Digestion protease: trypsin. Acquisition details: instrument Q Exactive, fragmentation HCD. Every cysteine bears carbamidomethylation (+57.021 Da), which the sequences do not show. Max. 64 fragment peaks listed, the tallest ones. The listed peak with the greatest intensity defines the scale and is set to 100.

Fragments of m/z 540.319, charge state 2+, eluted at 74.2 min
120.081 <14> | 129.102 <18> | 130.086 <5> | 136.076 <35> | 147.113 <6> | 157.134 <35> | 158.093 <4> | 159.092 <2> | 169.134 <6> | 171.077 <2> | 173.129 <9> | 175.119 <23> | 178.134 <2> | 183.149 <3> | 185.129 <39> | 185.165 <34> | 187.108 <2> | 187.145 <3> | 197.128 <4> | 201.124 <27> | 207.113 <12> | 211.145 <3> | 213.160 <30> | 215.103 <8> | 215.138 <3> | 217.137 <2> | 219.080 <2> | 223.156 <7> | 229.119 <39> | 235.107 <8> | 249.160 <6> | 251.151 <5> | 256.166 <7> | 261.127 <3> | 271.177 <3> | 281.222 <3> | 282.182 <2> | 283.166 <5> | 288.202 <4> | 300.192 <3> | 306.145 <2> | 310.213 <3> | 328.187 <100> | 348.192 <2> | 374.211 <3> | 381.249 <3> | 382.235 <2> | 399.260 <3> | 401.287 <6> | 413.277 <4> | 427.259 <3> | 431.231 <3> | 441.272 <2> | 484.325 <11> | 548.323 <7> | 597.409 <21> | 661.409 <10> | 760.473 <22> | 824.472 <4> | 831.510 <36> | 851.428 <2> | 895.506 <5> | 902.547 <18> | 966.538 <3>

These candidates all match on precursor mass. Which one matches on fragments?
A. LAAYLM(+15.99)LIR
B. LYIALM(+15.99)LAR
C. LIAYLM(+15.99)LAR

Pick A, LAAYLM(+15.99)LIR.

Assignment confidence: high
Identified fragments:
| m/z | ion |
|---|---|
| 175.119 | y1 |
| 288.202 | y2 |
| 401.287 | y3 |
| 548.323 | y4 |
| 661.409 | y5 |
| 824.472 | y6 |
| 895.506 | y7 |
| 966.538 | y8 |
| 185.129 | b2 |
| 256.166 | b3 |
| 158.093 | y1-17 |
| 271.177 | y2-17 |
| 484.325 | y4-64 |
| 597.409 | y5-64 |
| 760.473 | y6-64 |
| 831.510 | y7-64 |
| 902.547 | y8-64 |
| 157.134 | a2 |
| 306.145 | AAY internal |
| 348.192 | AYL internal |
| 374.211 | LM(+15.99)L internal |
| 136.076 | Imm-Y |